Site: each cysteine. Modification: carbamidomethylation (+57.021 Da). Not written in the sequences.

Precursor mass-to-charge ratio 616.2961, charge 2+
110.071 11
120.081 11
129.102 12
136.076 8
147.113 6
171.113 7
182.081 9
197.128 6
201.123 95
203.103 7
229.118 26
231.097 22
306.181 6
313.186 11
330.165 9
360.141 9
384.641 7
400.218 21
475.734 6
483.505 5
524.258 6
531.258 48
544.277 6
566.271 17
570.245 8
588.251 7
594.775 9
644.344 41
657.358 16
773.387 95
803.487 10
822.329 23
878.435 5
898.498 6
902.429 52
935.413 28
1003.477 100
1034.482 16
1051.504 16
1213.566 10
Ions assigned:
m/z 313.186: y3 +GAR[Label:13C(6)15N(4)]
m/z 400.218: y4 +S
m/z 531.258: y5 +M
m/z 644.344: y6 +I
m/z 773.387: y7 +E
m/z 902.429: y8 +E
m/z 1003.477: y9 +T
m/z 229.118: b2 +DI
m/z 330.165: b3 +T
m/z 588.251: b5 +EE
m/z 570.245: b5-H2O
m/z 201.123: a2
m/z 203.103: internal TE-CO
m/z 231.097: internal TE
m/z 360.141: internal TEE
Plausible peptides:
1. DITEEIMSGAR[Label:13C(6)15N(4)] | 99%
Molecular formula: C43[13C]6H84N10[15N]4O20S
Source protein: Eukaryotic translation initiation factor 4 gamma 1 (EIF4G1, Q04637)
Protein's organism: Homo sapiens
Order taken from the database: D1-I2, G9-R11

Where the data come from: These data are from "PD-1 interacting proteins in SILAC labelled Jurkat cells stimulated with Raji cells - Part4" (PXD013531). Species: Homo sapiens. The protease used was trypsin. Note that the instrument was Orbitrap Fusion Lumos. The software merged each recognised isotope cluster into one peak at charge 1.